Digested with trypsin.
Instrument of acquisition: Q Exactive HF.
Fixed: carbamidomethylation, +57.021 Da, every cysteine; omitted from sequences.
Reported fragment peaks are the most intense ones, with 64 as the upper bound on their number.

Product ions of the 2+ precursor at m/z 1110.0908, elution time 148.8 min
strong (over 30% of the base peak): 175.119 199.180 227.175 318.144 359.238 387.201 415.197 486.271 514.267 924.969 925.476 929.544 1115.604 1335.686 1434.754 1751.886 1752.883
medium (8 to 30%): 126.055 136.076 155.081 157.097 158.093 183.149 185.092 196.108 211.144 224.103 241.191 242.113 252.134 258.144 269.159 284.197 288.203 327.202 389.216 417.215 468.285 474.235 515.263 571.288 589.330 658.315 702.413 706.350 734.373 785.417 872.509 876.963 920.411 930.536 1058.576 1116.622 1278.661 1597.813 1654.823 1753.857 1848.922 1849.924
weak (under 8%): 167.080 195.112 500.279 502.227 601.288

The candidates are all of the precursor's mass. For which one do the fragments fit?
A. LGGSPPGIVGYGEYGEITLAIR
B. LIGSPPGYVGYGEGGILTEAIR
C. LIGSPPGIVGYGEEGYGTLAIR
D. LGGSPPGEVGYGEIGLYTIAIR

The answer is B. Series b and y, matched ions: 4 for A, 21 for B, 11 for C and 3 for D.

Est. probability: 99%
Marked peaks: {"imm. Y": 136.076, "PG internal": 155.081, "VG internal": 157.097, "y1-NH3": 158.093, "SP-H2O internal": 167.080, "y1": 175.119, "SP internal": 185.092, "PP internal": 195.112, "a2": 199.180, "GSP-H2O internal": 224.103, "b2": 227.175, "GSP internal": 242.113, "PPG internal": 252.134, "IGS internal": 258.144, "b3": 284.197, "y2": 288.203, "PGY internal": 318.144, "y3": 359.238, "PPGY internal": 415.197, "PGYV internal": 417.215, "b5": 468.285, "PGYVG internal": 474.235, "PPGYV internal": 514.267, "PPGYVG internal": 571.288, "y5": 589.330, "y6": 702.413, "b8": 785.417, "y8": 872.509, "y18++": 924.969, "y18++ M+1": 925.476, "y9": 929.544, "y10": 1058.576, "y11": 1115.604, "y12": 1278.661, "y13": 1335.686, "y14": 1434.754, "y15": 1597.813, "y16": 1654.823, "y17": 1751.886, "y17 M+1": 1752.883, "y18": 1848.922, "y18 M+1": 1849.924}